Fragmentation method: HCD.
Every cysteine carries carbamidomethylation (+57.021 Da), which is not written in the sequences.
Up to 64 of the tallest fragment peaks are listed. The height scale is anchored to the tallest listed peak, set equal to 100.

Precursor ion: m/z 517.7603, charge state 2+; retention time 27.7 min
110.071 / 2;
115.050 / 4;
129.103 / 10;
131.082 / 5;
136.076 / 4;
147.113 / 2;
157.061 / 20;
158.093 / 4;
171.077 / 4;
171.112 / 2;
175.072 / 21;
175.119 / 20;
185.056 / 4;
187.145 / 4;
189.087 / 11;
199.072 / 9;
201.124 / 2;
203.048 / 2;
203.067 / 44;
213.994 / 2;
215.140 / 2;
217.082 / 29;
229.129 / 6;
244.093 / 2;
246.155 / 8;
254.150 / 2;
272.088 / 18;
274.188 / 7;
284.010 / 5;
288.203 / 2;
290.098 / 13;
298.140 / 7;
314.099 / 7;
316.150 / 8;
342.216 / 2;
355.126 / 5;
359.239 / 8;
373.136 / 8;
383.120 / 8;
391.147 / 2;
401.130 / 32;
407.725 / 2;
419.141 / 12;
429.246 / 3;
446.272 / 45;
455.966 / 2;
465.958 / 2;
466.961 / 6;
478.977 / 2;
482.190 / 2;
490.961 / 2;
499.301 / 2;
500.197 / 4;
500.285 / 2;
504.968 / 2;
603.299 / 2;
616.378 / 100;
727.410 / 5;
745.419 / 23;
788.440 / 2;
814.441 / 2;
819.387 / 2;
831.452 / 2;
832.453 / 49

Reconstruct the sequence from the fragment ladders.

Precursor m/z 517.7603 at 2+ works out to 1033.506 Da neutral mass.

Start at 19.018 (water plus a proton) and follow the y series from the C-terminus:
y1 175.119: +156.101 = R
y2 246.155: +71.036 = A
y3 359.239: +113.084 = L/I
y4 446.272: +87.033 = S
y6 616.378: +170.106 = a mass that would fit A + V, or G + L/I
y7 745.419: +129.041 = E
y8 832.453: +87.034 = S
How far from the last y ion to MH+? 202.06 = a mass that would fit A + M, or D + S

We read the b series from the N-terminus, starting from a proton (1.007):
b2 203.067: +202.060 = a mass that would fit A + M, or D + S
b3 290.098: +87.031 = S
b4 419.141: +129.043 = E

Combined: <202.060>SE<170.106>SLAR. These steps give only the mass of each gap. L stands for leucine or isoleucine, which have the same mass.

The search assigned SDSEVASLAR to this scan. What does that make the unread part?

202.060: SD, 202.059 by calculation
170.106: VA, 170.106 by calculation
Whole peptide: calculated 1033.504 Da, measured 1033.506.

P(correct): 99%
Identified fragments: [(158.093, "y1-NH3"), (171.112, "VA internal"), (175.072, "a2"), (175.119, "y1"), (185.056, "b2-H2O"), (189.087, "SE-CO internal"), (199.072, "SE-H2O internal"), (201.124, "SL internal"), (203.067, "b2"), (217.082, "SE internal"), (229.129, "y2-NH3"), (246.155, "y2"), (272.088, "b3-H2O"), (290.098, "b3"), (298.140, "SEV-H2O internal"), (316.150, "SEV internal"), (342.216, "y3-NH3"), (359.239, "y3"), (391.147, "a4"), (401.130, "b4-H2O"), (407.725, "y8-H2O²⁺"), (419.141, "b4"), (429.246, "y4-NH3"), (446.272, "y4"), (499.301, "y5-H2O"), (500.197, "b5-H2O"), (500.285, "y5-NH3"), (616.378, "y6"), (727.410, "y7-H2O"), (745.419, "y7"), (814.441, "y8-H2O"), (832.453, "y8")]